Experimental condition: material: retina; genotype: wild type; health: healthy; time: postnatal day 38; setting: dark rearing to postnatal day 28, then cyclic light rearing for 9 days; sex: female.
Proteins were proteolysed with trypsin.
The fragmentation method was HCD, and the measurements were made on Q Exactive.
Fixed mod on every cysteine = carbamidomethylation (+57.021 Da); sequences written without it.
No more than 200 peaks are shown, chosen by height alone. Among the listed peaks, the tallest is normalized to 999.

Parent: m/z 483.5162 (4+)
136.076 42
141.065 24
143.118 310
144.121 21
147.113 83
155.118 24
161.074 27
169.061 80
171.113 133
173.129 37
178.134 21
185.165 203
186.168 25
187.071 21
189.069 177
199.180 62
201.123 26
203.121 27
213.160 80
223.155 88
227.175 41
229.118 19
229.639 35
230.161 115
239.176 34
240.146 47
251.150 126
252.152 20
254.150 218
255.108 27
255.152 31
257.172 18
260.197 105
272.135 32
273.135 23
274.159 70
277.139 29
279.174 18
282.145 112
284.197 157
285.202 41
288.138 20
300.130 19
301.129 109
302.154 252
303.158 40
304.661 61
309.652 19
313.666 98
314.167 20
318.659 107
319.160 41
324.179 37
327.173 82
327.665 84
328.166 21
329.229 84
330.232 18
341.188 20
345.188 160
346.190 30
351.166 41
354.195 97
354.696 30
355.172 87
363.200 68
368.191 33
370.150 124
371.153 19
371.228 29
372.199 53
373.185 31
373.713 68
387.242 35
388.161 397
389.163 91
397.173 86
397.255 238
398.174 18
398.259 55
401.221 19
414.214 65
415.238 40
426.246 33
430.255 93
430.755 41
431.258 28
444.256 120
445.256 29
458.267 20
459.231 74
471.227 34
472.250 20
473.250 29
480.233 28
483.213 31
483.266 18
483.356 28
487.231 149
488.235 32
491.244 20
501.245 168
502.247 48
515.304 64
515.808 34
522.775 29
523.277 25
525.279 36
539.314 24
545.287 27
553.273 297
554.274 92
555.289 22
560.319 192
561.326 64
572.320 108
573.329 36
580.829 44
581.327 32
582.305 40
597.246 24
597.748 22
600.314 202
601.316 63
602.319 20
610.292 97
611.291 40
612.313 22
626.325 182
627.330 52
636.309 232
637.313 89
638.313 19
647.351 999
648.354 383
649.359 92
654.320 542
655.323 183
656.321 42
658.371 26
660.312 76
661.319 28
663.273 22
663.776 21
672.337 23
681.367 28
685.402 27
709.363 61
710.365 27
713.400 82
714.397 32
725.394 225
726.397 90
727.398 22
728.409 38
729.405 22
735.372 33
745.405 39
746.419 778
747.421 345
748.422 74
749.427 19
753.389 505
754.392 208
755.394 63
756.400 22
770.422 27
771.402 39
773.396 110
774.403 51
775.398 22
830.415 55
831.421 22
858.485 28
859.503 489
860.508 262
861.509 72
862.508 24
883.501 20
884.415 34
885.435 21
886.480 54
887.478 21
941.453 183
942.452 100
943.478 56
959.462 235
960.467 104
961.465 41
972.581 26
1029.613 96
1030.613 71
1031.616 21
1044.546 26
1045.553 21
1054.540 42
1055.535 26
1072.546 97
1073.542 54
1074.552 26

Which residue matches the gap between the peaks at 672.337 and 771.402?
Gap 99.065: valine (V), residue mass 99.068.

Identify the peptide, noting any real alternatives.
EGIDRTVMGILVSYHIK (prob. 99%)

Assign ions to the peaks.
136.08 imm Y, 143.12 GI-CO internal, 144.12 GI-CO internal isotope, 147.11 y1+, 161.07 MG-CO internal, 169.06 b2-H2O+, 171.11 GI internal, 173.13 TV-CO internal, 185.17 LV-CO internal, 186.17 LV-CO internal isotope, 187.07 b2+, 189.07 MG internal, 199.18 IL-CO internal, 201.12 TV internal, 213.16 LV internal, 223.16 HI-CO internal, 227.18 IL internal, 229.12 ID internal, 251.15 HI internal, 252.15 HI internal isotope, 260.20 y2+, 272.14 DR internal, 273.14 YH-CO internal, 277.14 b5-H2O++, 282.15 b3-H2O+, 284.20 GIL internal, 285.20 GIL internal isotope, 288.14 VMG internal, 301.13 YH internal, 302.15 MGI internal, 303.16 MGI internal isotope, 324.18 y5++, 327.67 b6-H2O++, 328.17 b6-H2O++ isotope, 355.17 DRT-H2O internal, 370.15 SYH-H2O internal, 371.15 SYH-H2O internal isotope, 373.19 DRT internal, 373.71 y6++, 388.16 SYH internal, 389.16 SYH internal isotope, 397.17 b4-H2O+, 397.26 y3+, 398.17 b4-H2O+ isotope, 398.26 y3+ isotope, 401.22 VMGI internal, 414.21 YHI internal, 415.24 MGIL internal, 430.26 y7++, 430.76 y7++ isotope, 431.26 y7++ 2nd isotope, 471.23 b9-H2O++, 472.25 DRTV internal, 480.23 b9++, 487.23 VSYH internal, 488.24 VSYH internal isotope, 501.25 SYHI internal, 502.25 SYHI internal isotope, 515.30 y9++, 515.81 y9++ isotope, 553.27 b5-H2O+, 554.27 b5-H2O+ isotope, 560.32 y4+, 561.33 y4+ isotope, 572.32 y10-NH3++, 580.83 y10++, 581.33 y10++ isotope, 647.35 y5+, 648.35 y5+ isotope, 649.36 y5+ 2nd isotope, 654.32 b6-H2O+, 655.32 b6-H2O+ isotope, 656.32 b6-H2O+ 2nd isotope, 672.34 b6+, 728.41 y6-H2O+, 746.42 y6+, 747.42 y6+ isotope, 748.42 y6+ 2nd isotope, 749.43 y6+ 3rd isotope, 753.39 b7-H2O+, 754.39 b7-H2O+ isotope, 755.39 b7-H2O+ 2nd isotope, 756.40 b7-H2O+ 3rd isotope, 771.40 b7+, 859.50 y7+, 860.51 y7+ isotope, 861.51 y7+ 2nd isotope, 862.51 y7+ 3rd isotope, 941.45 b9-H2O+, 942.45 b9-H2O+ isotope, 959.46 b9+, 960.47 b9+ isotope, 961.47 b9+ 2nd isotope, 972.58 y8+, 1029.61 y9+, 1030.61 y9+ isotope, 1031.62 y9+ 2nd isotope, 1044.55 a10+, 1045.55 a10+ isotope, 1054.54 b10-H2O+, 1055.54 b10-H2O+ isotope, 1072.55 b10+, 1073.54 b10+ isotope, 1074.55 b10+ 2nd isotope

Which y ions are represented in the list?
y1, y2, y3, y4, y5, y6, y7, y8, y9 and y10.